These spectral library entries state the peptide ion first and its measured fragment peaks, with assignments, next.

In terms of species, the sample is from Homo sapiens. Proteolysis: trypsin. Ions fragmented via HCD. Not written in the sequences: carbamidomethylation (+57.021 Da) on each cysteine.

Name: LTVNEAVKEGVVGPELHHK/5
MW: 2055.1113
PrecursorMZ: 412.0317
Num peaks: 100
101.071 8
102.055 28 immonium E
104.053 8
110.071 49 immonium H
116.983 7
120.081 89
127.087 24
129.102 100 y1-H2O
130.050 6
130.065 6
130.086 19 y1-NH3
136.076 61
137.104 11
137.116 55
141.102 7
142.122 11
143.118 20
147.113 28 y1
152.107 5
155.081 16
155.127 18
156.076 9
157.133 11
159.077 7
159.092 13
159.112 10
169.133 6
171.112 11
173.093 6
173.128 33
175.119 28
183.113 9
183.149 6
185.128 17
185.164 10
187.072 8
187.144 30 a2
191.117 5
197.128 18 b2-H2O
199.108 8
199.180 9
201.123 26
214.119 5
215.139 27 b2
226.119 7
227.102 10
229.117 9
232.140 8
233.164 5
235.106 11
240.134 11
243.133 6
244.094 10
249.160 6
251.150 6
258.143 7
266.161 20 y2-H2O
268.210 9
275.125 13
284.125 12 GPE internal
284.171 26 y2
286.140 10 EGV internal
291.006 14
296.197 10 b3-H2O
315.129 9 NEA internal
315.166 8 TVN internal
343.163 6 VNE internal
357.214 7 VKE internal
371.703 5 y6-H2O++
380.189 5 ELH internal
380.708 28 y6++
386.242 5
400.215 9 y7-H2O++
409.219 37 y7++
414.241 11
421.232 13 y3
458.755 9 y8++
477.242 6 PELH internal
506.275 5
517.251 7 ELHH internal
534.257 5
534.316 9 y4
539.284 8 b5-H2O
557.294 6 b5
598.330 8
609.323 6
614.302 6 PELHH internal
643.325 6
645.348 8 y5-H2O
663.355 16 y5
671.325 6
689.313 5
708.382 5
727.378 6
728.356 5
760.416 8 y6
789.408 7
799.424 6 y7-H2O
817.430 15 y7
827.427 8
Assignment confidence: 0.99

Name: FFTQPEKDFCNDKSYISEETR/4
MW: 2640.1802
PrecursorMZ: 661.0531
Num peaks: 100
101.071 8 immonium Q
102.055 7 immonium E
110.071 4
119.082 12
120.081 100 immonium F
123.081 2
129.066 3
129.102 27
130.086 5
133.043 2 immonium C(cam)
136.076 9 immonium Y
147.113 9
157.134 2
173.092 2
173.129 6 IS-CO internal
175.119 12 y1
181.097 2
185.129 2
189.087 3 SE-CO internal
195.076 7
199.070 2 SE-H2O internal
199.107 4 PE-CO internal
199.180 19
201.124 7 IS internal
210.025 4
212.102 5 TQ-H2O internal
213.087 1
216.097 2
217.081 4 SE internal
219.149 27
219.169 2
226.118 2 QP internal
227.102 5 PE internal
227.175 14
229.155 2
230.113 15 TQ internal
243.133 1
244.130 2 KD internal
247.144 12
249.123 2 FT internal
260.197 2
267.120 2
267.149 36 a2
276.166 12 y2
288.202 18
295.144 14 b2
298.213 2
311.144 2 y5++
355.198 3 PEK internal
359.170 1 y6-NH3++
378.178 2 b3-H2O
388.255 2
396.192 2 b3
405.207 5 y3
433.215 13
487.322 2
502.265 4
529.282 3
534.253 4 y4
597.330 4
617.289 3 PEKDF internal
621.283 23 y5
657.427 2
662.841 7
671.307 2 y11++
677.324 14
706.652 19 y17+++
734.372 8 y6
735.351 5
737.340 2
743.331 4
744.002 7
751.332 2 y12++
751.831 3 y12++ isotope
774.354 2
777.328 2
783.019 3 y19+++
783.358 7 y19+++ isotope
783.680 5
791.365 6
824.856 2 y13++
832.035 2 y20+++
832.379 3
858.497 2
882.869 4
897.437 6 y7
898.428 2
922.402 4
946.416 4 y15++
973.512 3
984.462 9 y8
1006.379 2
1011.441 4
1023.449 2
1059.480 17 y17++
1074.574 14
1076.570 2
1094.492 12
1095.472 5
1134.477 2
Assignment confidence: 0.99

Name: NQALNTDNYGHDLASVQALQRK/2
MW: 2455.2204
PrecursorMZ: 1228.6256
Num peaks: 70
104.955 4
110.016 4
110.071 6 immonium H
130.087 4 y1-NH3
138.055 5
171.077 5
185.167 4
225.677 4
226.083 8 b2-NH3
228.135 4
233.514 4
243.109 41 b2
314.146 53 b3
344.863 5
375.752 5
404.025 5
427.233 18 b4
431.276 6 y3
450.755 5
544.355 9 y4
615.393 7 y5
694.358 5
743.452 30 y6
757.367 6
764.357 6 b14++
811.448 6
841.469 33
850.948 9
855.946 6
864.450 18
864.949 37
872.491 5
892.481 7
925.539 60
927.530 6
929.550 18 y8
959.490 8
966.995 7
1000.592 17 y9
1001.552 20
1002.521 7
1015.532 7
1016.521 5
1053.172 5
1072.554 7
1107.553 14 y20++
1113.667 21 y10
1149.549 17
1156.066 6
1156.563 17
1164.561 17
1182.585 41
1207.624 8
1211.105 10
1211.614 33
1212.099 20
1219.612 18 p-H2O++
1220.112 66 p-NH3++
1221.105 79
1221.591 7
1230.664 100
1251.687 19
1343.584 7 b12
1400.659 7
1422.766 14 y13
1585.847 6 y14
1699.868 9 y15
2030.004 16 y18
2232.833 7
2361.341 6
Assignment confidence: 0.99